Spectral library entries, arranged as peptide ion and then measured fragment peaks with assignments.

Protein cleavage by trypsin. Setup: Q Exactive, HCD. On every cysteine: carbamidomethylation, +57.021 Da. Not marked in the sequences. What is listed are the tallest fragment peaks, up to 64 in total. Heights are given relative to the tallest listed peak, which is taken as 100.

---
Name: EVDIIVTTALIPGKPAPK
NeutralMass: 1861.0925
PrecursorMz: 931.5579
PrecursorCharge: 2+
x: [183.114, 183.150, 185.092, 185.166, 186.127, 191.117, 193.705, 199.107, 201.123, 211.108, 211.144, 215.140, 217.082, 226.155, 227.103, 228.136, 229.118, 233.129, 244.166, 248.162, 254.151, 272.162, 281.154, 283.177, 314.209, 326.103, 326.134, 342.201, 344.145, 347.132, 373.204, 387.222, 401.171, 411.226, 412.256, 429.236, 439.218, 441.272, 451.267, 457.231, 458.227, 475.292, 500.307, 539.280, 540.346, 542.318, 552.309, 553.235, 570.316, 657.776, 681.290, 694.425, 799.393, 807.497, 913.557, 922.065, 922.561, 923.229, 934.435, 1106.577, 1193.724, 1292.791]
intensity: [9, 2, 3, 2, 2, 2, 2, 3, 12, 4, 3, 2, 3, 2, 3, 2, 5, 3, 16, 2, 4, 2, 3, 23, 2, 2, 17, 3, 24, 2, 7, 3, 4, 5, 18, 10, 3, 3, 19, 16, 4, 3, 3, 3, 2, 3, 3, 3, 5, 3, 3, 58, 5, 3, 10, 15, 100, 4, 4, 4, 15, 9]
assignment: [null, "internal IP-CO", null, null, null, null, null, null, "a(2)+", "b(2)-H2O+", "internal IP", null, null, "y(2)-H2O+", null, null, "b(2)+", null, "y(2)+", null, null, null, null, "internal PGK", "internal IVT", null, "b(3)-H2O+", "internal DII", "b(3)+", null, null, "internal TTAL", null, null, "y(4)+", "a(4)+", "b(4)-H2O+", "internal VDII", "internal PGKPA", "b(4)+", null, null, null, null, "y(5)+", "a(5)+", "b(5)-H2O+", null, "b(5)+", null, null, "y(7)+", null, null, null, null, "p-H2O++", null, null, null, "y(12)+", "y(13)+"]
Probability: 0.99